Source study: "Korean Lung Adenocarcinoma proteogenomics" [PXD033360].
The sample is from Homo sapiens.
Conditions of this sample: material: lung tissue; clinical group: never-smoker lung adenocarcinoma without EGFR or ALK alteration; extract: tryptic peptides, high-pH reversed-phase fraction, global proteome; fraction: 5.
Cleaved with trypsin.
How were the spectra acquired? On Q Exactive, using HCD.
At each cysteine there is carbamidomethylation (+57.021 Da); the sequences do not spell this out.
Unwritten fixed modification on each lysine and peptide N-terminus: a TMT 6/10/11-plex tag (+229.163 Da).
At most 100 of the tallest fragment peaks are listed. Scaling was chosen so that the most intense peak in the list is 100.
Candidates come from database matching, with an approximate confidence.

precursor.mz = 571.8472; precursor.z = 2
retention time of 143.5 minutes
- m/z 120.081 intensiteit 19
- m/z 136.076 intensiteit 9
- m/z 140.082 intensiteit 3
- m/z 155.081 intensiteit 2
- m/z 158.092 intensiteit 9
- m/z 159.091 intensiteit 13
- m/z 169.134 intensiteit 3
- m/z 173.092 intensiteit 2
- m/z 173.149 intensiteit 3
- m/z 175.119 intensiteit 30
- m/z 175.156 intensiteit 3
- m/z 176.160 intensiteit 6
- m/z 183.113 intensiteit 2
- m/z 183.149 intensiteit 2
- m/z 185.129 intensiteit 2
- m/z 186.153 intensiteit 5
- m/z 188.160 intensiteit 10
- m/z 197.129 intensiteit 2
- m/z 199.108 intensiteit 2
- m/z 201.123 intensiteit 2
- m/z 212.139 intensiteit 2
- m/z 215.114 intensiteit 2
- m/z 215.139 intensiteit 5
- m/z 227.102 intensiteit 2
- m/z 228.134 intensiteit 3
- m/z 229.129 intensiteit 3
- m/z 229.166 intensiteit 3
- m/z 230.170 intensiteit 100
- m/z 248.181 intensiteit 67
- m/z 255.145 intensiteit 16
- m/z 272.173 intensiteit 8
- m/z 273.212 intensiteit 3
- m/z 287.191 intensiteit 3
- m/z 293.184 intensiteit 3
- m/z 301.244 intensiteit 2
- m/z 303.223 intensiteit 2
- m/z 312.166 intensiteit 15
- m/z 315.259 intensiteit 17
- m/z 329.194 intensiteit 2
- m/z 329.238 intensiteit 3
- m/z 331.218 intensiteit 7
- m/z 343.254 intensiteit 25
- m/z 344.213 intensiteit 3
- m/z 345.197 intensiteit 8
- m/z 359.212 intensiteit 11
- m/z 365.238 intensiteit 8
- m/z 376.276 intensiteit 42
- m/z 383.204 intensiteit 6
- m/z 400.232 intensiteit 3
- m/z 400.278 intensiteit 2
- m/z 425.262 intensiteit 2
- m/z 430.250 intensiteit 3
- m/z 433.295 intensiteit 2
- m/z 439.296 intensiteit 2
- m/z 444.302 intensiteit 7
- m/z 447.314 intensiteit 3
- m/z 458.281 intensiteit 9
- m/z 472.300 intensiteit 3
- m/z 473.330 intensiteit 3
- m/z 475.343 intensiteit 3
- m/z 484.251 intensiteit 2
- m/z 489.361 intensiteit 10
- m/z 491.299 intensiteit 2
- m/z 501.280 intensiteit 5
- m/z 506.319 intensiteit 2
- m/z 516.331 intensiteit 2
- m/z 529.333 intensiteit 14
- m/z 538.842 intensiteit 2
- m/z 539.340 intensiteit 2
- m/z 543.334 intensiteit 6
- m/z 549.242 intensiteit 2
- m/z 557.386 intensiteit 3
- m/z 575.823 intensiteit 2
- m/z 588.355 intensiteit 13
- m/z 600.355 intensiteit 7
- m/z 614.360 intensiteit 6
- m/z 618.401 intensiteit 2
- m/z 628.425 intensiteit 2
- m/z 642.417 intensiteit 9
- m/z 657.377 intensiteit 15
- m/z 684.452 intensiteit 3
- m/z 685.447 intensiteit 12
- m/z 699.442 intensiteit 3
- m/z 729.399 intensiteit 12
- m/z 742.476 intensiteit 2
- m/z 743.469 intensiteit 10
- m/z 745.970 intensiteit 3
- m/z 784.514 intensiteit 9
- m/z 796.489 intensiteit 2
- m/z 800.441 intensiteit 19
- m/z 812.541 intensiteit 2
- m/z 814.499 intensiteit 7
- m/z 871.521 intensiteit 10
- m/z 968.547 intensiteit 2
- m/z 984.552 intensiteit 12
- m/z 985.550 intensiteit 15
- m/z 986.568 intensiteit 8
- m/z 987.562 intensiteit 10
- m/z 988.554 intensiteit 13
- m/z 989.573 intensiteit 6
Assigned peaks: 175.119 is y1+ +R, 272.173 is y2+ +P, 329.194 is y3+ +G, 400.232 is y4+ +A, 501.280 is y5+ +T, 614.360 is y6+ +I, 800.441 is y7+ +W, 343.254 is b1+ +L, 529.333 is b2+ +W, 642.417 is b3+ +I, 743.469 is b4+ +T, 814.499 is b5+ +A, 871.521 is b6+ +G, 158.092 is y1-NH3+, 255.145 is y2-NH3+, 312.166 is y3-NH3+, 383.204 is y4-NH3+, 484.251 is y5-NH3+, 796.489 is b5-H2O+, 315.259 is a1+, 159.091 is immonium W, 230.170 is intact tag
Proposed peptide: LWITAGPR (confidence 99%)
Elemental formula: C51[13C]4H88N13[15N]O12
Theoretical neutral mass: 1141.6811 Da
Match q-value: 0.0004
Source protein: Intraflagellar transport protein 52 homolog (IFT52, Q9Y366)
Taxon: Homo sapiens
Measured neutral mass: 1141.680 Da
Order not fixed by the main ion series: none
Looks chimeric with: TLLAGVIAR (2+), giving 444.302 is b2+, 557.386 is b3+, 628.425 is b4+, 685.447 is b5+, 784.514 is b6+, 812.541 is y8+